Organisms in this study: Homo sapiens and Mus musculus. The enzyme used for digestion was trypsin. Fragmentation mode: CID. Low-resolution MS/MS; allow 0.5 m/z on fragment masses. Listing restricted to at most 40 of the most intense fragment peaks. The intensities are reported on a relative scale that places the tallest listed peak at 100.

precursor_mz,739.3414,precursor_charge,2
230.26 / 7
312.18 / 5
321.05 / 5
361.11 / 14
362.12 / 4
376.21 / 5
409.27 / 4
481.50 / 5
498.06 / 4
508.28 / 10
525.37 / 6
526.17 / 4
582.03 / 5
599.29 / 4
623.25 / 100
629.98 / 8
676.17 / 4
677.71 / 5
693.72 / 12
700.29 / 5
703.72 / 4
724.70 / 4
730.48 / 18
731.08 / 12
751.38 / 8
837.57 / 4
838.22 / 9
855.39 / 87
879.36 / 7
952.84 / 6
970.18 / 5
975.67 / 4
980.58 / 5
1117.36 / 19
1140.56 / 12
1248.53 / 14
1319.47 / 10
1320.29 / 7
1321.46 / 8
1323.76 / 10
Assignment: (tmt)-MFDQQTC(cam)YR
Match confidence: 99%
Modified residues: a TMT 6/10/11-plex tag on the N-terminus and carbamidomethylation on C7
Molecular formula: C60[13C]4H97N16[15N]O19S2
Share of listed intensity explained: 66%
Cleavages seen: 7 of 8
Protein: A-kinase anchor protein 13 (Akap13, E9Q394)
Organism: Mus musculus
Measured neutral mass: 1476.668 Da
Order not fixed by the main ion series: Y8-R9
Peak assignments:
m/z 321.05: y2-NH3
m/z 361.11: b1
m/z 362.12: b1 iso1
m/z 498.06: y3
m/z 508.28: b2
m/z 599.29: y4
m/z 623.25: b3
m/z 730.48: p-H2O++
m/z 751.38: b4
m/z 838.22: y6-NH3
m/z 855.39: y6
m/z 879.36: b5
m/z 980.58: b6
m/z 1117.36: y8
m/z 1140.56: b7